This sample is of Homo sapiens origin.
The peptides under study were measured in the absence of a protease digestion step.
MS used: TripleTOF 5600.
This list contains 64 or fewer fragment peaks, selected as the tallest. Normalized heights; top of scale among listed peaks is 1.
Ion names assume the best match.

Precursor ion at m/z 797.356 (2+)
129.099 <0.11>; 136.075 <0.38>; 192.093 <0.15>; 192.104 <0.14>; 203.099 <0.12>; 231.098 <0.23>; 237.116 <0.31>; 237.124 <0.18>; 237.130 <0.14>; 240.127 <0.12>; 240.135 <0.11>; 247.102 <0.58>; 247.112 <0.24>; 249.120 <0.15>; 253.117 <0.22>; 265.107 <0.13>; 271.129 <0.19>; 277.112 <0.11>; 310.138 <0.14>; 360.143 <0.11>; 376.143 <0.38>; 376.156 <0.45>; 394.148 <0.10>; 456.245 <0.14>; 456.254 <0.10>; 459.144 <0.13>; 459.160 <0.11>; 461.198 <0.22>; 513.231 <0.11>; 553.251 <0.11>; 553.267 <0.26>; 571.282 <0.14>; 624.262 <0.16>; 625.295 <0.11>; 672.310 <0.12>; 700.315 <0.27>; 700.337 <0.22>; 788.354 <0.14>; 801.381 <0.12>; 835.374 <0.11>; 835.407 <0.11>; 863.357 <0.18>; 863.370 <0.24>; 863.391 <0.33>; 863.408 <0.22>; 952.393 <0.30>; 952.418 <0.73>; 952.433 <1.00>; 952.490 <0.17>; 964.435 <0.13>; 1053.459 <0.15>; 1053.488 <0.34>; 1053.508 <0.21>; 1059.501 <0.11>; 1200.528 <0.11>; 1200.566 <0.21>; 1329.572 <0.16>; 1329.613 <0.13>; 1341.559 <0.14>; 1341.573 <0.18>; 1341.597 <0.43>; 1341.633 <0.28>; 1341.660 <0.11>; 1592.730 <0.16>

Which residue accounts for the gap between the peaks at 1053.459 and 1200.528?
Taking the difference yields 147.069, in agreement with phenylalanine (F), residue mass 147.068.

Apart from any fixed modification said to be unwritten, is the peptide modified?
The answer is no.

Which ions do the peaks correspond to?
y2 +YA 253.117
y5 +KDE 625.295
y8 +PTE 952.433
y9 +T 1053.459
y10 +F 1200.528
y11 +E 1329.572
b3 +YTE 394.148
b11 1341.573
b2-H2O 247.112
b3-H2O 376.156
b5-H2O 624.262
a2 237.124
parent-H2O++ 788.354
int(PTEK) 456.245
int(PTEKDE) 700.315
Y immonium 136.075

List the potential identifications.
YTEFTPTEKDEYA
Certainty: very high, 99%

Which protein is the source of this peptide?
Beta-2-microglobulin (B2M, P61769), residues 87 to 99.

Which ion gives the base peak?
The peak at m/z 952.433 is the ion y8, which here means the last 8 residues (PTEKDEYA), charge 1+.

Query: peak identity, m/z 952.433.
m/z 952.433 = y8; the last 8 residues (PTEKDEYA), charge 1+.